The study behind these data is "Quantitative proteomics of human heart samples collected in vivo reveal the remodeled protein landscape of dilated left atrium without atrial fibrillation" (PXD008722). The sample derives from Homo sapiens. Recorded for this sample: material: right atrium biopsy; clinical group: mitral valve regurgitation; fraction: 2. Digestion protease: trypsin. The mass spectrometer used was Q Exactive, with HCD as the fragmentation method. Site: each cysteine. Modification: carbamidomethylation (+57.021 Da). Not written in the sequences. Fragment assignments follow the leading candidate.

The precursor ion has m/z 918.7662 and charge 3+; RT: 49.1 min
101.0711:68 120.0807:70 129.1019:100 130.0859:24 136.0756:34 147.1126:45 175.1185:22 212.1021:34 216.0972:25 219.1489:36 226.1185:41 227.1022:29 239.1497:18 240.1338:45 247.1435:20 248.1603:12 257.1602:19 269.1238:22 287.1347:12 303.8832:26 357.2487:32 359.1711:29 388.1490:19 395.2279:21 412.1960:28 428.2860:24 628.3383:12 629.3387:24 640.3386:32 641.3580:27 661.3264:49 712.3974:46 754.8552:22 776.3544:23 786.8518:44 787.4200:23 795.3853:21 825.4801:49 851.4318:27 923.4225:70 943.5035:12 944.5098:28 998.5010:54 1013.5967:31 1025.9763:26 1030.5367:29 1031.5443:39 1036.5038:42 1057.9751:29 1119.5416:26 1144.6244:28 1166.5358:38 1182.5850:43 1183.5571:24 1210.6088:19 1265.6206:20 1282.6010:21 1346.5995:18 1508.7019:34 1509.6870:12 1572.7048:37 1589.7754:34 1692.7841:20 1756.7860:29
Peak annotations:
- y1+, 147.1126
- y2+, 248.1603
- y3+, 395.2279
- y5+, 661.3264
- y6+, 776.3544
- y7+, 923.4225
- y8+, 1036.5038
- y10+, 1346.5995
- y12+, 1572.7048
- y12++, 786.8518
- y14+, 1756.7860
- y17++, 1057.9751
- b3+, 287.1347
- b6+, 640.3386
- b8+, 851.4318
- b9+, 998.5010
- b11+, 1182.5850
- y1-H2O+, 129.1019
- y1-NH3+, 130.0859
- y9-CH4SO+, 1119.5416
- y10-CH4SO+, 1282.6010
- y12-CH4SO+, 1508.7019
- y12-CH4SO++, 754.8552
- y14-CH4SO+, 1692.7841
- y17-CH4SO++, 1025.9763
- b3-H2O+, 269.1238
- PNF internal, 359.1711
- immonium Q, 101.0711
- immonium F, 120.0807
- immonium Y, 136.0756
Interpretation: ASQKPQPNFPSPEYM(+15.99)IFDHEFTK
Confidence: almost certain, 99%
Next best: none in contention
Modified residues: oxidation on M15; Formula: C126H180N30O38S; Monoisotopic mass: 2753.2796 Da; Error: -1.0 ppm; Explained intensity: 54%; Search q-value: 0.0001; Protein match: General vesicular transport factor p115 (USO1, O60763); Location: 593-615; Species: Homo sapiens; Order not fixed by the main ion series: A1-Q3, K4-Q6, P7-N8, P10-S11, P12-E13, Y14-M15, H19-E20